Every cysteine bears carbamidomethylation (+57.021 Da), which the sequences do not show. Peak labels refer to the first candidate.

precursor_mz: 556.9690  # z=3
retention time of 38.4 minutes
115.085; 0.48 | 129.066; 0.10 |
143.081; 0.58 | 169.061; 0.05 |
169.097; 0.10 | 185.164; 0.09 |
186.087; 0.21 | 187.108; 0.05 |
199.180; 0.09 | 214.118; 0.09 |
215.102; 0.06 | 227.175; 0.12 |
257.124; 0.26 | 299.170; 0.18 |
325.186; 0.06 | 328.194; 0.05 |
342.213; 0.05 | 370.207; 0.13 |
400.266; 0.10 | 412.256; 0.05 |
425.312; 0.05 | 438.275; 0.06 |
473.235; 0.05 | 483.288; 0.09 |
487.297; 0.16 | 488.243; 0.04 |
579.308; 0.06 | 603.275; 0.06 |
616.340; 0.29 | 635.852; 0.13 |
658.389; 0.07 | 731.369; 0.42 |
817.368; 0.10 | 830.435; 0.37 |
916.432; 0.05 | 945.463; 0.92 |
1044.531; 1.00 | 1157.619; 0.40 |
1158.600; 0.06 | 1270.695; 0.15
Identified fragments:
- 400.266: y3 +PRK
- 487.297: y4 +S
- 616.340: y5 +E
- 731.369: y6 +D
- 830.435: y7 +V
- 945.463: y8 +D
- 473.235: y8(2+)
- 1044.531: y9 +V
- 1157.619: y10 +L
- 579.308: y10(2+)
- 1270.695: y11 +L
- 635.852: y11(2+)
- 143.081: b2 +AA
- 214.118: b3 +A
- 115.085: a2
- 129.066: int. AG
- 186.087: int. GQ
- 187.108: int. VD-CO
- 199.180: int. LL-CO
- 215.102: int. VD
- 227.175: int. LL
- 257.124: int. AGQ
- 299.170: int. GQL
- 370.207: int. AGQL
- 412.256: int. GQLL
Shortlist:
1) AAAGQLLVDVDESPRK | confident, 99%
Mass error: +0.6 ppm | Explained intensity: 87% | Cleavages seen: 11 of 15 | Source protein: Vacuolar protein sorting-associated protein (SMACR_09548, A0A8S8ZY54) | Protein positions: 2244-2259 | Observed mass: 1667.885 Da | Order not shown by the fragments: G4-Q5, P14-K16

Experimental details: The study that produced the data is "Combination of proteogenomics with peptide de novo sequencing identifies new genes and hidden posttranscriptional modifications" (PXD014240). Material from Sordaria macrospora was analysed. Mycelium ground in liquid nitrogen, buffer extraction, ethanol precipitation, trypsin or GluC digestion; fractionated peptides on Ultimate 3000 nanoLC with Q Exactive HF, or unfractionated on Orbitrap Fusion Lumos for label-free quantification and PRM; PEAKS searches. Sample details: strain: R19027 (wild type); genotype: wild type; genome: PRJNA391581; material: mycelium; time: 7 days; medium: BMM liquid medium; method: trypsin digestion, pH 8. Digestion enzyme: trypsin.